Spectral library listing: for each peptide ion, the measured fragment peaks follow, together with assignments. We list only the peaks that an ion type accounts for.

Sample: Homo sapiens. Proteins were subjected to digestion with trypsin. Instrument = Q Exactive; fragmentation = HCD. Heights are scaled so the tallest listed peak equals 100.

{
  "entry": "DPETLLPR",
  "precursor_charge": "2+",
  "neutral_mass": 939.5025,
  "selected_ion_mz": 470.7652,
  "peaks": [[70.066,47,"immonium P"],[86.098,100,"immonium L/I"],[102.056,14,"immonium E"],[175.121,14,"y(1)"],[185.094,23,"a(2)"],[211.148,9,"int. LP"],[213.090,13,"b(2)"],[255.149,9,"y(2)-NH3"],[272.175,30,"y(2)"],[385.261,12,"y(3)"],[404.249,11,"y(7)-H2O 2+"],[413.253,8,"y(7) 2+"],[498.351,15,"y(4)"],[599.394,25,"y(5)"],[728.440,16,"y(6)"]]
}
Certainty: almost certain, 99%

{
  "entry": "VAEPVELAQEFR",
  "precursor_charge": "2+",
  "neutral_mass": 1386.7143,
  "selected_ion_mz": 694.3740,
  "peaks": [[102.056,27,"immonium E"],[120.082,67,"immonium F"],[143.120,41,"a(2)"],[171.115,89,"b(2)"],[175.120,31,"y(1)"],[300.159,16,"b(3)"],[322.190,15,"y(2)"],[326.176,23,"int. EPV"],[544.796,48,"y(9) 2+"],[579.297,22,"y(4)"],[650.332,49,"y(5)"],[763.419,45,"y(6)"],[892.466,78,"y(7)"],[1088.587,100,"y(9)"]]
}
Certainty: almost certain, 99%